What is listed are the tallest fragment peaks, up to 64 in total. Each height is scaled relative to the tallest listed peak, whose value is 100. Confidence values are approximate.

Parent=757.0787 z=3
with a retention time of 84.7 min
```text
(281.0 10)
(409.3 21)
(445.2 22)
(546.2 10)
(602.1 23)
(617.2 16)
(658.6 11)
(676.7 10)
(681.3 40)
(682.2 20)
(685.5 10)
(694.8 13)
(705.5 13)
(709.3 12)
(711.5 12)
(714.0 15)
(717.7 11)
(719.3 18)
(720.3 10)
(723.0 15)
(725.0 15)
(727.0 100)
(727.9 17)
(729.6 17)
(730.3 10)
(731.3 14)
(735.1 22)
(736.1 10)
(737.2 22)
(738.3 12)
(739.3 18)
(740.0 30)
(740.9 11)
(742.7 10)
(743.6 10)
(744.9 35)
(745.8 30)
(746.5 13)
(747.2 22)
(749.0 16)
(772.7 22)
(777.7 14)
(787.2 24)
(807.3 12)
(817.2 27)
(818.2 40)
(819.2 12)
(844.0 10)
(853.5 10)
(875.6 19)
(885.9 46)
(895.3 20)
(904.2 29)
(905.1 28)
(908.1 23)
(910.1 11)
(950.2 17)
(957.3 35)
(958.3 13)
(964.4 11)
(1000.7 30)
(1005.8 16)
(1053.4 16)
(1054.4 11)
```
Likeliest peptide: QPVGVVGAVTPWNFPLAM(ox)ITR (90%)
PTMs: oxidation on M18
Precursor mass error: +2.4 ppm
Explained intensity: 13%
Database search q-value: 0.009
Precursor neutral mass: 2268.214 Da
Peaks accounted for: 964.4 y_8; 681.3 y_11²⁺; 807.3 b_9; 727.0 b_14²⁺

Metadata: Untargeted LC-MS runs of samples labelled Opuntia (prickly pear cactus), in two groups coded E and EndoR that were acquired on different occasions. The sample was digested using trypsin. Method used for fragmentation: CID. Fragment m/z values are accurate only to about 0.5.